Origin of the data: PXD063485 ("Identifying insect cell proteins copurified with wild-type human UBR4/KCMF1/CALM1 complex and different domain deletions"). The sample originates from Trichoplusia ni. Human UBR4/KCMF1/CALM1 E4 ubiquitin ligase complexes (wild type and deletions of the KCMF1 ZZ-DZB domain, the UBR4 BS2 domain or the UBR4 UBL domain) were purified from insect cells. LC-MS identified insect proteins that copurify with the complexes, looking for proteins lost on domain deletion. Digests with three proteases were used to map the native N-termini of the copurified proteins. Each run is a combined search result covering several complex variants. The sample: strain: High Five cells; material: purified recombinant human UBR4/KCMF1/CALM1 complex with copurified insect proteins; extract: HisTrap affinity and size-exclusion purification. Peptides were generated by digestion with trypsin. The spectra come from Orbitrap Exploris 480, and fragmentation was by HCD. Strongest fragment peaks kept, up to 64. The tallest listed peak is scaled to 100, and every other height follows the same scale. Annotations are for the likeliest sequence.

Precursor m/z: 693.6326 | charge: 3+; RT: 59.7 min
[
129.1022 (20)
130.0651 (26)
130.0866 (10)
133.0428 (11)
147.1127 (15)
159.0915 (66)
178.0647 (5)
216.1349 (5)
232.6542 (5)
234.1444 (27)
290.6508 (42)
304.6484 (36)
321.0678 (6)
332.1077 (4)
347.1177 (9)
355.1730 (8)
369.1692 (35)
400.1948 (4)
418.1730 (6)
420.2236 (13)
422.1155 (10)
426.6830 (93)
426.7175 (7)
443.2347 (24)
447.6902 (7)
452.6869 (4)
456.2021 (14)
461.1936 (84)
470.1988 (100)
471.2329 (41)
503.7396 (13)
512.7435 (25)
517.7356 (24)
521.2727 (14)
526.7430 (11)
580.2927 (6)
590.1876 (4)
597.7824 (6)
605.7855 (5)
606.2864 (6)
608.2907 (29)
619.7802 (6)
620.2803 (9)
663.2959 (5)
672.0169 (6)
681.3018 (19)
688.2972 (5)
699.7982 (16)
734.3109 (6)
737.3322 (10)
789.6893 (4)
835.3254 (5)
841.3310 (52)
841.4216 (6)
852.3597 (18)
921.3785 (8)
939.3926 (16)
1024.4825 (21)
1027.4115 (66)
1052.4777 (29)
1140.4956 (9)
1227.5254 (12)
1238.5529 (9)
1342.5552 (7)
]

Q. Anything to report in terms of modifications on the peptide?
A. Yes, specifically carbamidomethylation on C11 and carbamidomethylation on C12.

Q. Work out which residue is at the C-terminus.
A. It is lysine (K).

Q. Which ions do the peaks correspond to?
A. 129.1022 -> y1-H2O, 130.0866 -> y1-NH3, 133.0428 -> immonium C(cam), 147.1127 -> y1, 159.0915 -> immonium W, 216.1349 -> y2-H2O, 234.1444 -> y2, 304.6484 -> b5++, 321.0678 -> C(cam)C(cam) internal, 332.1077 -> EDS internal, 347.1177 -> WC(cam) internal, 369.1692 -> b6++, 400.1948 -> b3, 418.1730 -> b7-NH3++, 420.2236 -> y3, 422.1155 -> C(cam)C(cam)T internal, 426.6830 -> b7++, 443.2347 -> a4, 461.1936 -> b8-H2O++, 470.1988 -> b8++, 471.2329 -> b4, 517.7356 -> b9-H2O++, 521.2727 -> y4, 526.7430 -> b9++, 580.2927 -> a5, 608.2907 -> b5, 619.7802 -> b10++, 663.2959 -> y5-H2O, 681.3018 -> y5, 699.7982 -> b11++, 737.3322 -> b6, 835.3254 -> b7-NH3, 841.3310 -> y6, 852.3597 -> b7, 921.3785 -> b8-H2O, 939.3926 -> b8, 1024.4825 -> a9, 1027.4115 -> y7, 1052.4777 -> b9, 1140.4956 -> y8, 1227.5254 -> y9, 1238.5529 -> b10, 1342.5552 -> y10

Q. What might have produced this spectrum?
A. {"RENAHEDSIWC(cam)C(cam)TWSK": 0.99}

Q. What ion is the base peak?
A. For m/z 470.1988, the assignment is b8++: the first 8 residues (RENAHEDS), charge 2+.

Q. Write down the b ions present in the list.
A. b3, b4, b5, b6, b7, b8, b9, b10 and b11.

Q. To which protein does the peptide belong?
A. WD repeat-containing protein 61 isoform X1 (LOC113503531, A0A7E5WMJ8), residues 13 to 28.

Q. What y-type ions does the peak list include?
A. y1, y2, y3, y4, y5, y6, y7, y8, y9 and y10.